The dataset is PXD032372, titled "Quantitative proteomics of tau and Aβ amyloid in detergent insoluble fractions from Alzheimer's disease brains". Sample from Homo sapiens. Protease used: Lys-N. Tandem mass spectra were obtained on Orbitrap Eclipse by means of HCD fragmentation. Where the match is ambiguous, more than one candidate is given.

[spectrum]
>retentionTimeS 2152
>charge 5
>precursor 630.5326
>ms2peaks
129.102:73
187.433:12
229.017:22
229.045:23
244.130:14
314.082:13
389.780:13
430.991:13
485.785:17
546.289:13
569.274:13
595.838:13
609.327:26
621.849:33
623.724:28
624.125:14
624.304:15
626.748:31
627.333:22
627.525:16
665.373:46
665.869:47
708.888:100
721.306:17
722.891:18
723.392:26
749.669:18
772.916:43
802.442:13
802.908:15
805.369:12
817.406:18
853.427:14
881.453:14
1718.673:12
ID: KSSLREKDTATLNC(cam)QSSGSKPAARLTWR
Est. probability: 0.90
Formula: C131H222N44O44S
Calculated monoisotopic mass: 3147.6207 Da
Mass error: +1.9 ppm
Intensity explained: 42%
Bonds covered: 7 of 27
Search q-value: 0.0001
Residues the ladder does not order: K1-T11, S17-K20, P21-R28
Fragment annotation: int. KD at 244.13, y8++ at 485.79, b11++ at 609.33, y12++ at 665.37, b12++ at 665.87, y13++ at 708.89, b13++ at 722.89, b13++ isotope at 723.39, y14++ at 772.92, b14++ at 802.91